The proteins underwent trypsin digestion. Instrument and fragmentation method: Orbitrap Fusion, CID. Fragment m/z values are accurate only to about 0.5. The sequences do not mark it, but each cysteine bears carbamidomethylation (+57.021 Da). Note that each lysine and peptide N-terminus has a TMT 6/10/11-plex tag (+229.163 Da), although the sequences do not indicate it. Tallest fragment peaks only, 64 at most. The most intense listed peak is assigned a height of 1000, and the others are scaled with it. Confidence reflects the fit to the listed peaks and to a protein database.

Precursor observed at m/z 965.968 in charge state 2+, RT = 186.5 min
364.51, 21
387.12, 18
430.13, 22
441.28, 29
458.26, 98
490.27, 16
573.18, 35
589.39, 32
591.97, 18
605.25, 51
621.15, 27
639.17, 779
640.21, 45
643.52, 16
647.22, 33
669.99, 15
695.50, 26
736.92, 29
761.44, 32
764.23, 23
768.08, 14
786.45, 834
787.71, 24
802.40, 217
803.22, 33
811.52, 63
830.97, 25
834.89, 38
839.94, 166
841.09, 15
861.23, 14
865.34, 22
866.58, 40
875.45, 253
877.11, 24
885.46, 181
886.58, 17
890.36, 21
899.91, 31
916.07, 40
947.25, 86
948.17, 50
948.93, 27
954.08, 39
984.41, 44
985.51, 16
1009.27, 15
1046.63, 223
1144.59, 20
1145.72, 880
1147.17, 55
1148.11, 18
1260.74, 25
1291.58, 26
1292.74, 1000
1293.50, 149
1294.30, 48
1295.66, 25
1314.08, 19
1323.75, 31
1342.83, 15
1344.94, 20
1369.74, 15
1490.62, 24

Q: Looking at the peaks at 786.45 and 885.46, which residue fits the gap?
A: The gap is 99.01, which matches valine (V), residue mass 99.07.

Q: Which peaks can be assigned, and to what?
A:
1292.74	b9
1145.72	b8
786.45	y7
639.17	y6
1046.63	b7
885.46	y8
947.25	b6
948.17	b6 isotope
640.21	y6 isotope
984.41	y9
761.44	b5
589.39	b3
441.28	y4
1490.62	b11
886.58	y8 isotope
985.51	y9 isotope

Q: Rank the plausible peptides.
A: MEVGDWVVFPTMGAY (confidence 99%)

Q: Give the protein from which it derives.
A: ornithine decarboxylase (PAPYR_3716, A0ABQ8UPN6), residues 353 to 367.